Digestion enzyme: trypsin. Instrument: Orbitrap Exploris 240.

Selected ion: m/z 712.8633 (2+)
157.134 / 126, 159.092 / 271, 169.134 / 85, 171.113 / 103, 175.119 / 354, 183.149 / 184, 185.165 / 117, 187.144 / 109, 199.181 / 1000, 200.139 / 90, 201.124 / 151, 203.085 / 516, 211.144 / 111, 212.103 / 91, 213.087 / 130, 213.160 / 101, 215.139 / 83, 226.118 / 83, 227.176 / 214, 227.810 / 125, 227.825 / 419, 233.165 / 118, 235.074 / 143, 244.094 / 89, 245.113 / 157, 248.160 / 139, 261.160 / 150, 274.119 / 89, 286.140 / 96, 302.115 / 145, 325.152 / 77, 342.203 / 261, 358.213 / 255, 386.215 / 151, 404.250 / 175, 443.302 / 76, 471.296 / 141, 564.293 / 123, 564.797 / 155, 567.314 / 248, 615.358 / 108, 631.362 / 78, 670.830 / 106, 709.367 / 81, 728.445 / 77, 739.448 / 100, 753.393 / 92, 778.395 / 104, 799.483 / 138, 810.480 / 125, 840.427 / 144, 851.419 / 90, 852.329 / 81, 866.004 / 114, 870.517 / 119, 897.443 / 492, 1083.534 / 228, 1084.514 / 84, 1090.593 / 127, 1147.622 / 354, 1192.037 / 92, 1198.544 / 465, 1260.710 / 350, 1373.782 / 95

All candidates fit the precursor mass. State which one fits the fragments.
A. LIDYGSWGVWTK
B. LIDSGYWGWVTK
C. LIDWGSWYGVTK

Answer: C, LIDWGSWYGVTK. Ion matches (b and y): 5 for A, 5 for B and 10 for C.

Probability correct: 0.99
Interpreted peaks:
m/z 199.181: a2
m/z 897.443: y8
m/z 1198.544: y10
m/z 159.092: W immonium
m/z 342.203: b3
m/z 567.314: y5
m/z 1083.534: y9
m/z 227.176: b2
m/z 404.250: y4
m/z 840.427: y7
m/z 248.160: y2
m/z 753.393: y6
Probable co-eluting peptide: M[Oxidation]STAPIFILGGYAALTKPGGR/3 at m/z 713.05, with y1 175.119, b2 235.074, y4 386.215, y6 615.358, y7 728.445, y8 799.483, y9 870.517, y11 1090.593, y12 1147.622, y13 1260.710, y14 1373.782